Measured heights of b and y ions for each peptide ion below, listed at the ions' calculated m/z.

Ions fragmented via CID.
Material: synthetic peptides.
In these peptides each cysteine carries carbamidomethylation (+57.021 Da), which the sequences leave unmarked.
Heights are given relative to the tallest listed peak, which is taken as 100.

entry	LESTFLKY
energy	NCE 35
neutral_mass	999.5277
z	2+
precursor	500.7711
mass/charge|RA|label
182.081|29|y1
243.134|44|b2
285.668|5|y4++
310.176|17|y2
330.166|5|b3
336.192|6|y5++
410.234|15|b7++
423.260|7|y3
431.214|3|b4
444.229|2|y7++
570.329|8|y4
578.282|3|b5
671.376|5|y5
691.366|18|b6
758.408|100|y6
819.461|39|b7
887.451|6|y7
//

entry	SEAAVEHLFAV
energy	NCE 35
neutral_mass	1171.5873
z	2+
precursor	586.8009
mass/charge|RA|label
189.123|9|y2
217.082|4|b2
288.119|5|b3
336.192|3|y3
359.156|3|b4
419.209|1|b8++
443.245|1|y8++
449.276|2|y4
458.225|6|b5
478.764|12|y9++
492.743|13|b9++
528.261|100|b10++
543.285|4|y10++
715.377|9|y6
724.326|2|b7
814.446|8|y7
837.410|9|b8
885.483|4|y8
956.520|13|y9
984.479|49|b9
1055.516|20|b10
//

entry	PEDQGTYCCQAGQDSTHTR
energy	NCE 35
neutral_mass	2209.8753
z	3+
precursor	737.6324
mass/charge|RA|label
227.103|7|b2
276.167|8|y2
301.156|6|y5++
342.130|16|b3
358.670|3|y6++
413.226|12|y3
422.699|2|y7++
451.210|15|y8++
470.188|18|b4
486.728|9|y9++
514.273|11|y4
527.210|7|b5
550.758|2|y10++
601.305|18|y5
628.257|23|b6
630.773|14|y11++
710.788|28|y12++
716.332|36|y6
791.321|16|b7
792.320|35|y13++
842.844|21|y14++
844.391|15|y7
871.354|47|y15++
901.412|51|y8
935.384|18|y16++
951.351|10|b8
968.365|7|b17++
972.449|27|y9
992.897|100|y17++
1018.889|3|b18++
1057.419|20|y18++
1100.508|6|y10
1111.382|2|b9
1239.441|4|b10
1260.539|5|y11
1310.478|3|b11
1367.499|1|b12
1610.585|1|b14
//

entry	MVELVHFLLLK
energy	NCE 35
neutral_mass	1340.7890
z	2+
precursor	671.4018
mass/charge|RA|label
231.116|12|b2
260.197|7|y2
360.159|27|b3
373.281|8|y3
385.750|3|y6++
428.723|2|b7++
435.284|3|y7++
473.243|28|b4
486.365|10|y4
491.826|12|y8++
541.807|2|b9++
556.347|71|y9++
572.311|15|b5
598.349|1|b10++
605.882|23|y10++
633.433|31|y5
709.370|18|b6
770.492|100|y6
856.439|14|b7
869.561|70|y7
969.523|21|b8
982.645|38|y8
1082.607|30|b9
1111.687|60|y9
1195.691|22|b10
1210.756|4|y10
//

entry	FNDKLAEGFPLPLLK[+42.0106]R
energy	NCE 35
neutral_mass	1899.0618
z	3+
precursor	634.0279
mass/charge|RA|label
334.726|39|y5++
345.224|2|y2
438.217|2|b8++
439.795|71|y7++
458.309|7|y3
511.751|27|b9++
513.329|5|y8++
541.840|4|y9++
560.277|18|b10++
571.393|4|y4
606.361|2|y10++
616.819|50|b11++
618.325|3|b5
665.346|2|b12++
668.445|100|y5
689.362|2|b6
721.888|2|b13++
762.469|1|y13++
778.430|2|b14++
781.529|6|y6
818.404|3|b7
819.983|2|y14++
863.482|4|b15++
875.426|5|b8
877.004|1|y15++
878.582|48|y7
1022.494|47|b9
1232.631|9|b11
//

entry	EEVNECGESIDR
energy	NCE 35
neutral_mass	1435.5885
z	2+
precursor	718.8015
mass/charge|RA|label
259.092|6|b2
290.146|21|y2
358.161|4|b3
403.230|12|y3
472.204|5|b4
490.262|70|y4
540.225|25|y9++
589.759|40|y10++
601.246|16|b5
619.305|11|y5
654.280|4|y11++
676.326|64|y6
761.277|4|b6
818.299|6|b7
836.357|100|y7
947.341|15|b8
965.399|38|y8
1034.373|2|b9
1079.442|46|y9
1147.457|4|b10
1178.511|16|y10
1262.484|4|b11
//

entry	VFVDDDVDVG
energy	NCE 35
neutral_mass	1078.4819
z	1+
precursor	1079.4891
mass/charge|RA|label
346.213|1|b3
461.239|3|b4
576.266|4|b5
691.293|13|b6
734.284|1|y7
790.362|25|b7
833.352|2|y8
905.389|53|b8
1004.457|100|b9
//

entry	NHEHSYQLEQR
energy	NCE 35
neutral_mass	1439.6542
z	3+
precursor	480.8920
mass/charge|RA|label
175.119|4|y1
252.109|14|b2
259.609|5|b4++
273.156|5|y4++
303.178|54|y2
337.185|7|y5++
381.152|4|b3
384.657|23|b6++
418.717|12|y6++
432.220|47|y3
448.686|100|b7++
462.233|16|y7++
505.228|25|b8++
518.211|23|b4
530.762|4|y8++
545.304|84|y4
569.749|35|b9++
595.283|23|y9++
605.243|14|b5
663.813|4|y10++
673.363|67|y5
768.306|11|b6
836.426|9|y6
896.365|5|b7
923.458|4|y7
//

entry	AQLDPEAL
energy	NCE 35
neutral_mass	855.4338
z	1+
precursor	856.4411
mass/charge|RA|label
428.214|6|b4
429.234|59|y4
525.267|3|b5
544.261|12|y5
654.309|20|b6
657.345|11|y6
725.346|100|b7
//

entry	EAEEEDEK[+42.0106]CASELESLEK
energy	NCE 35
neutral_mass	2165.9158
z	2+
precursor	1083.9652
mass/charge|RA|label
389.239|6|y3
459.172|4|b4
476.271|32|y4
503.259|2|y9++
588.215|6|b5
605.314|22|y5
668.327|2|y11++
703.242|8|b6
718.398|36|y6
781.812|1|b13++
790.361|1|y13++
832.284|11|b7
846.333|1|b14++
847.441|25|y7
854.883|4|y14++
919.404|14|y15++
934.473|67|y8
946.391|1|b16++
983.925|37|y16++
1002.390|33|b8
1005.510|49|y9
1010.912|3|b17++
1019.444|3|y17++
1162.421|15|b9
1165.541|100|y10
1233.458|24|b10
1320.490|8|b11
1335.646|46|y11
1449.532|9|b12
1464.689|17|y12
1562.616|14|b13
1579.716|27|y13
1691.659|18|b14
1708.758|8|y14
1778.691|3|b15
1837.801|2|y15
1891.775|3|b16
//